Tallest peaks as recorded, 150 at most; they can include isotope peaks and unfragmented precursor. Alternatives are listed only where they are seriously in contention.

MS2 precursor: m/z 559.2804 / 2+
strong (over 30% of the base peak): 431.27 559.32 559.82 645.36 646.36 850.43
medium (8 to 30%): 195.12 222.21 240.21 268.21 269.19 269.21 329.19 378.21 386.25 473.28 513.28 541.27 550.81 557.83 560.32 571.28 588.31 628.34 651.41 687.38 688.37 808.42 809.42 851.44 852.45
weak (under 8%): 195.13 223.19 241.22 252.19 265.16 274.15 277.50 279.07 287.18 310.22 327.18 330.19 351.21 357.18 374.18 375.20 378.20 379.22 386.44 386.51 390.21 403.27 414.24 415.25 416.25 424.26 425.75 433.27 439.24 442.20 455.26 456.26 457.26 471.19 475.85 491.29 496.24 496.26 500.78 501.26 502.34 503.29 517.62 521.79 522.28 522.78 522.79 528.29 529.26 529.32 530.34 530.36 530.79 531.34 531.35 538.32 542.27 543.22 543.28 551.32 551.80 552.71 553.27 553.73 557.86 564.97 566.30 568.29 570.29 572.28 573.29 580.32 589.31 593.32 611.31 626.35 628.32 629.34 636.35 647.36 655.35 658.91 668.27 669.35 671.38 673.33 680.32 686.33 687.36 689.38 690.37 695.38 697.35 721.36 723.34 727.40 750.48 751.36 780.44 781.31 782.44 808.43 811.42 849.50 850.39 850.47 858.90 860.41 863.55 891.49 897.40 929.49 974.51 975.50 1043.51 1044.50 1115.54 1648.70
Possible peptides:
1) VIFLGDYAYG | doubtful, 25%
Precursor neutral mass: 1116.546 Da
Peak identities: [(645.36, "y6"), (646.36, "y6 iso1"), (588.31, "y5"), (473.28, "y4"), (195.12, "b2-18"), (808.42, "b7"), (589.31, "y5 iso1"), (570.29, "y5-18"), (530.34, "b5"), (310.22, "y3")]

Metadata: Taxonomy: Saccharomyces cerevisiae. Sample details: strain: BY4741; material: isolated vacuoles; genotype: vps35 deletion; time: stationary phase. Digestion enzyme: trypsin. The fragment scans are low resolution (about ±0.5 m/z).